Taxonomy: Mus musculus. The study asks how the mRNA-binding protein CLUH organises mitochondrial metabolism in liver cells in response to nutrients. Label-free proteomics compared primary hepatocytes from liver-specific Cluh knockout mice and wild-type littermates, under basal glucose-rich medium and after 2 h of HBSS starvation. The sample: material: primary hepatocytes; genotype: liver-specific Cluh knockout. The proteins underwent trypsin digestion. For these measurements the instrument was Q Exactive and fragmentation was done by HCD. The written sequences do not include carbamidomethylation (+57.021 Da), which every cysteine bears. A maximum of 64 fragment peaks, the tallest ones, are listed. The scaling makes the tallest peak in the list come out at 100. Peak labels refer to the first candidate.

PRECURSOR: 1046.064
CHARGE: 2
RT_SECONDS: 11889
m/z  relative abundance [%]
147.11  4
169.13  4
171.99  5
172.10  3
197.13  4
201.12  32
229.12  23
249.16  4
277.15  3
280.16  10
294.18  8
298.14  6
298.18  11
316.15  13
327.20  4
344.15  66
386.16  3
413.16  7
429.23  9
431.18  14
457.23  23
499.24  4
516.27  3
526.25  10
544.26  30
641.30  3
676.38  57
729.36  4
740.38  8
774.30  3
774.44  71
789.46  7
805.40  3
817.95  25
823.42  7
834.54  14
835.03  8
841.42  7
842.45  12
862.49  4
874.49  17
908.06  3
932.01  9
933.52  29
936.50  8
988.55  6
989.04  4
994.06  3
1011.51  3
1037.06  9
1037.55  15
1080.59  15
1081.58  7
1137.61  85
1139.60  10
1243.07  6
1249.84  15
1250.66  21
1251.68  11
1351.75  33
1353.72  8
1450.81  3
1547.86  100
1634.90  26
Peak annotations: y1 at 147.11; y2 at 294.18; y5 at 676.38; y6 at 789.46; y8 at 933.52; y9 at 1080.59; y10 at 1137.61; y12 at 1351.75; y13 at 1450.81; y14 at 1547.86; y14²⁺ at 774.44; y15 at 1634.90; y15²⁺ at 817.95; y16²⁺ at 874.49; y17²⁺ at 932.01; y18²⁺ at 988.55; b2 at 229.12; b3 at 344.15; b4 at 457.23; b5 at 544.26; b7 at 740.38; b8 at 841.42; y2-NH3 at 277.15; b5-H2O at 526.25; b8-H2O at 823.42; b9-H2O at 936.50; a2 at 201.12; a3 at 316.15; a4 at 429.23; a5 at 516.27; precursor-H2O²⁺ at 1037.06; precursor-NH3²⁺ at 1037.55; internal PV-CO at 169.13; internal PV at 197.13; internal LSP-H2O at 280.16; internal LSP at 298.18
Ranked matches:
#1 DIDLSPVTIGFGSIPREFK, 0.99
Modifications: none
Theoretical neutral mass: 2090.1048 Da
Protein match: Cytochrome P450 2E1 (Cyp2e1, Q05421)
Order not fixed by the main ion series: G12-S13, P15-E17